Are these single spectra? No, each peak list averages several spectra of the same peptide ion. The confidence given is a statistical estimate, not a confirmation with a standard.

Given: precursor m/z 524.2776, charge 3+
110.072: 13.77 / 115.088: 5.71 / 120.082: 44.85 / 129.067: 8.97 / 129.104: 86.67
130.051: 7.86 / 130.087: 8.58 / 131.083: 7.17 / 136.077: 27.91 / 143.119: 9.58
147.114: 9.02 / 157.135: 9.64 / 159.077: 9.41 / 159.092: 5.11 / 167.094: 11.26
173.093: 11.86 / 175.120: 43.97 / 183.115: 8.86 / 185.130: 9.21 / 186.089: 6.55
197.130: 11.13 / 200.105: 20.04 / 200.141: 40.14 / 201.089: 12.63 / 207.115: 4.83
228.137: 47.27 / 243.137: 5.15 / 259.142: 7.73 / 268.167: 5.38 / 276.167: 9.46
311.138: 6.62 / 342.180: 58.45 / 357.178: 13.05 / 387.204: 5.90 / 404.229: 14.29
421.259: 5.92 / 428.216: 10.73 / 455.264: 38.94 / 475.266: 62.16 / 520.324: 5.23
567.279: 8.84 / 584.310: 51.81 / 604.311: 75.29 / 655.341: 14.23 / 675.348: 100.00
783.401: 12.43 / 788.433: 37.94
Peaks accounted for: a1 at 129.104, int. LA-CO at 157.135, int. EA-CO at 173.093, y1 at 175.120, int. LA at 185.130, int. AN at 186.089, int. AQ at 200.105, a2 at 200.141, int. EA at 201.089, b2 at 228.137, int. LE at 243.137, y2-NH3 at 259.142, y2 at 276.167, b3 at 342.180, int. NLE at 357.178, y3-NH3 at 387.204, y3 at 404.229, int. ANLE at 428.216, b4 at 455.264, y4 at 475.266, b5-NH3 at 567.279, b5 at 584.310, y5 at 604.311, b6 at 655.341, y6 at 675.348, b7 at 783.401, y7 at 788.433
Best hit: [+57.0215]-VANLEAQLAEAQTR (secure, 99%)
Modified residues: carbamidomethylation on the N-terminus; Chemical formula: C65H111N21O24; Intensity explained: 79%; Protein match: Protein GrpE (grpE, P09372); Location: 44-57; Taxon: Escherichia coli; Order not fixed by the main ion series: V1-A2

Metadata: The specimen is from Escherichia coli. MS/MS fragmentation: HCD.